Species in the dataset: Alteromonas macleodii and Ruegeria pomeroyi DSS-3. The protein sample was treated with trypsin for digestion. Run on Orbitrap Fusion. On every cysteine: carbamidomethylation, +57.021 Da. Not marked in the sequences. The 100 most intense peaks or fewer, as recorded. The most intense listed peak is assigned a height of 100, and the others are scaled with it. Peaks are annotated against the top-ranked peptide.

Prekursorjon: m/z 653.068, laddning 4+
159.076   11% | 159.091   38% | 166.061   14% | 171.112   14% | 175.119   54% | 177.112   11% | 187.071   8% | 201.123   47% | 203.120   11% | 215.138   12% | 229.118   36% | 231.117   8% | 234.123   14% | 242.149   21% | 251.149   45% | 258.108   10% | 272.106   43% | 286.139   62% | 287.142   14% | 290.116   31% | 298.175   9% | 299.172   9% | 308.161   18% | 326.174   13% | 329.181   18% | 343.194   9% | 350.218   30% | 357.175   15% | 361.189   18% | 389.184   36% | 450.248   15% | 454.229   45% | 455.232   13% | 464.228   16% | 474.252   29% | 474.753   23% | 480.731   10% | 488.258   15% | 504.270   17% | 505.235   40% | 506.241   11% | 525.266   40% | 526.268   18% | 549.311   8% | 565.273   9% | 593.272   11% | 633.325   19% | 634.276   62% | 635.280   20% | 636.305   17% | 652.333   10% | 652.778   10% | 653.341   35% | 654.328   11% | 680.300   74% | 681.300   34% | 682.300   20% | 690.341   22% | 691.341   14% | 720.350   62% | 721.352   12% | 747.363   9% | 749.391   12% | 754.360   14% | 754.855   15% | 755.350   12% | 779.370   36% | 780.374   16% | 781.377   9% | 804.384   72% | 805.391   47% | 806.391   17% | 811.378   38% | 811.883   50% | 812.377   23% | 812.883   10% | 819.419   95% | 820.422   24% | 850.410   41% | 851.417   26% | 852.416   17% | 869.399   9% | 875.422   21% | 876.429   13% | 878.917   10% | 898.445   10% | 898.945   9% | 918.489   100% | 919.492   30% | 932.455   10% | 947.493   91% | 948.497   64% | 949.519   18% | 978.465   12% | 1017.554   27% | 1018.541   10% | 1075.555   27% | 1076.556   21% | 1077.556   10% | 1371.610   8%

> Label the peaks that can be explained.
175.119 is y1 | 505.235 is y4 | 634.276 is y5 | 747.363 is y6 | 804.384 is y7 | 875.422 is y8 | 251.149 is b2 | 350.218 is b3 | 549.311 is b5 | 690.341 is b13++ | 754.360 is b15++ | 811.378 is b16++ | 565.273 is b11-H2O++ | 242.149 is internal-LAG | 272.106 is internal-TMG-H2O | 290.116 is internal-TMG | 299.172 is internal-VQA | 506.241 is y4 iso1 | 635.280 is y5 iso1 | 805.391 is y7 iso1 | 806.391 is y7 iso2 | 811.883 is b16++ iso1 | 876.429 is y8 iso1

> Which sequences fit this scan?
IHVQAMTATGHTMGANLAGIESQDR (near certain)
Likely interfering peptide: VEGAPTLADFQR, charge 2, m/z 652.33; its peaks: 229.118 is b2 | 286.139 is b3 | 357.175 is b4 | 450.248 is y3 | 454.229 is b5 | 636.305 is y5 | 749.391 is y6 | 947.493 is y8 | 1075.555 is y10